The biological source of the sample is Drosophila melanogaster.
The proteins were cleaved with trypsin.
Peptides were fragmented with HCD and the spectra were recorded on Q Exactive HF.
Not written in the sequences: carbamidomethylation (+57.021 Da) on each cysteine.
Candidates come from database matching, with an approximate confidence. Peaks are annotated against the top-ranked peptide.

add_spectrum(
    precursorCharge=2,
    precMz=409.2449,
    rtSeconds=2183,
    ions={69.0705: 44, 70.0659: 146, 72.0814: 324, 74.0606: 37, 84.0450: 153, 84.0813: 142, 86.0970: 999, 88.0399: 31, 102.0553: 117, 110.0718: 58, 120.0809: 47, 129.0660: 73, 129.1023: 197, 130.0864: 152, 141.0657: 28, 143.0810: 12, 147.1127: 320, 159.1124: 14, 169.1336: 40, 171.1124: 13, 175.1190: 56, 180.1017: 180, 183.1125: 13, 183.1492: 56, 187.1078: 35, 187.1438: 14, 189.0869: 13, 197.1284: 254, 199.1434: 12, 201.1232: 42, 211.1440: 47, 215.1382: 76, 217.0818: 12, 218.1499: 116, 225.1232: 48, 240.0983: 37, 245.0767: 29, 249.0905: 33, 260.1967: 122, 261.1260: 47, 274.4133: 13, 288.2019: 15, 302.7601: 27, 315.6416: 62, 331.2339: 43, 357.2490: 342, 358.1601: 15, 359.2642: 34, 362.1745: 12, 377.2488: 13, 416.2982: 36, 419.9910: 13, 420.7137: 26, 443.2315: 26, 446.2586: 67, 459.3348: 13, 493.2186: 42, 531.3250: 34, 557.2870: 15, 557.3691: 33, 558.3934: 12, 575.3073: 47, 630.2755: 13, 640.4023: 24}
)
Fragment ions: [(70.0659, "P immonium"), (72.0814, "V immonium"), (74.0606, "T immonium"), (84.0813, "K-NH3 immonium"), (86.0970, "L/I immonium"), (129.1023, "y1-H2O+"), (130.0864, "y1-NH3+"), (147.1127, "y1+"), (183.1125, "TV-H2O internal"), (183.1492, "PL-CO internal"), (197.1284, "b2-CH4SO+"), (201.1232, "TV internal"), (211.1440, "PL internal"), (249.0905, "M[Oxidation]T internal"), (260.1967, "y2+"), (261.1260, "b2+"), (357.2490, "y3+"), (362.1745, "b3+"), (377.2488, "parent-CH4SO++"), (443.2315, "b4-H2O+"), (557.3691, "y5+"), (640.4023, "y6-CH4SO+")]
Best match: IM[Oxidation]TVPLK (confident, 98%)
Modified residues: oxidation on M2; Elemental formula: C37H68N8O10S; Monoisotopic mass: 816.4779 Da; Precursor mass error: -3.3 ppm; Cleavages seen: 5 of 6; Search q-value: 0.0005; Source protein: LD08826p (Dmel\CG12935, Q7JW07); Taxon: Drosophila melanogaster